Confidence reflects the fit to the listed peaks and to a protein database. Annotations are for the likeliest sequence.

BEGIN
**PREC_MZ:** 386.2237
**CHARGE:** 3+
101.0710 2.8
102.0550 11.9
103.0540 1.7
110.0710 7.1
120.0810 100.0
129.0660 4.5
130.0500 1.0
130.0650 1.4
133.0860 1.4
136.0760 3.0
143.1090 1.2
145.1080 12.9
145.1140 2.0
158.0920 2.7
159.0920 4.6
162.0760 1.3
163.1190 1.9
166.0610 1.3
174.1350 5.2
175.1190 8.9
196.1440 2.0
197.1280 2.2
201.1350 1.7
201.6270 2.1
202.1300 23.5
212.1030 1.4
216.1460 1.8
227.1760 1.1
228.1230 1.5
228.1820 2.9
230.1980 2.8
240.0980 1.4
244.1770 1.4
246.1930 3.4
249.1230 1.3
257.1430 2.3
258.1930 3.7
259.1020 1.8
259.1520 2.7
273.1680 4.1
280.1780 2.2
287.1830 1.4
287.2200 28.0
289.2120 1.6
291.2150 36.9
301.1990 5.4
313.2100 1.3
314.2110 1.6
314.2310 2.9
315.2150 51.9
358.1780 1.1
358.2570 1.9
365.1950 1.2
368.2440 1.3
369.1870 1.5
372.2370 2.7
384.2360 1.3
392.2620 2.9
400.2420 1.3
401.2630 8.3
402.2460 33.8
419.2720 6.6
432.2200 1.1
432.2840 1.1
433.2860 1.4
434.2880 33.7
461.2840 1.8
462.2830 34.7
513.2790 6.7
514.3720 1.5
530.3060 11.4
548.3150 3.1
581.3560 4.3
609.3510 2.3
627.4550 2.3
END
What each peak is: 101.07 [Q immonium], 102.06 [E immonium], 120.08 [F immonium], 145.11 [tag ion], 174.14 [a1], 201.63 [y2-NH3(2+)], 202.13 [b1], 287.22 [a2], 291.22 [y1], 315.22 [b2], 401.26 [y2-H2O], 402.25 [y2-NH3], 419.27 [y2], 434.29 [a3], 462.28 [b3], 530.31 [y3-H2O], 548.32 [y3], 581.36 [a4], 609.35 [b4]
Putative peptide: (itraq4)-GLFFEQK(itraq4), 98%
Formula: C50[13C]6H85N11[15N]2O13
Calculated mass: 1155.6532 Da
Error: -3.4 ppm
Intensity explained: 76%
Backbone bonds with an ion: 6 of 6
Source protein: Sterile alpha motif domain-containing protein 15 (Samd15, F6XZJ7)
Residues: 561-567
Organism: Mus musculus
Order not fixed by the main ion series: none

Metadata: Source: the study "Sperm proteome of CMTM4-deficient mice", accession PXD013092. Derived from Mus musculus. Recorded for this sample: material: sperm; itraq mix: Cmtm4 knockout and wild type. Digest: trypsin. What were the spectra measured on? Q Exactive.